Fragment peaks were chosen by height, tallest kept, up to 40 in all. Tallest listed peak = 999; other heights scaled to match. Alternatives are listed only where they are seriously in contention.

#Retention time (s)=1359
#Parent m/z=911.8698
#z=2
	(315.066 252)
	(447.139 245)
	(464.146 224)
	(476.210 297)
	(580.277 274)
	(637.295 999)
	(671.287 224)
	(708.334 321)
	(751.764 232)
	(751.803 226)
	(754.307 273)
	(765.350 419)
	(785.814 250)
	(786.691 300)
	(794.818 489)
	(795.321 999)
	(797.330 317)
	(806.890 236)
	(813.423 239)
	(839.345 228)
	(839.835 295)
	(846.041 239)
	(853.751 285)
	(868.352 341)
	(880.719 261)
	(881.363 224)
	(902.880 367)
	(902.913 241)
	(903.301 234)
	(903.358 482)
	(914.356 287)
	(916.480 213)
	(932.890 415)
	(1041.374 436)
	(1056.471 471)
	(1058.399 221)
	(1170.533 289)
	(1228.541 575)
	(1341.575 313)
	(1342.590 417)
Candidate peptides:
1) FSSCGGGGGGGSFGAGGGFGSR (prob. 90%)
PTMs: none
Formula: C75H107N25O27S
Calculated mass: 1821.7489 Da
Mass error: -13.1 ppm
Bond coverage: 8 of 21
Observed mass: 1821.725 Da
Stretches of unproven order: F1-S2, S3-G5, G11-F13, G17-R22
Peaks accounted for: 464.146 -> b5-H2O | 580.277 -> y6 | 637.295 -> y7 | 671.287 -> y17²⁺ | 708.334 -> y8 | 765.350 -> y9 | 785.814 -> y20-H2O²⁺ | 794.818 -> y20²⁺ | 902.880 -> prec-H2O²⁺ | 903.358 -> prec-NH3²⁺ | 1056.471 -> y12 | 1058.399 -> b13 | 1170.533 -> y14 | 1341.575 -> y17

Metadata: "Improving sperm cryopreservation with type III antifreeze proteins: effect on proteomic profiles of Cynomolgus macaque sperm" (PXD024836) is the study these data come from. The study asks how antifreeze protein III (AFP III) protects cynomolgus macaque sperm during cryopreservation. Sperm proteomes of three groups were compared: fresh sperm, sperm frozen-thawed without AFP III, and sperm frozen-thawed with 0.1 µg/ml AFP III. Experimental condition: organism: Macaca fascicularis; material: sperm. Protease: trypsin. Run on timsTOF Pro.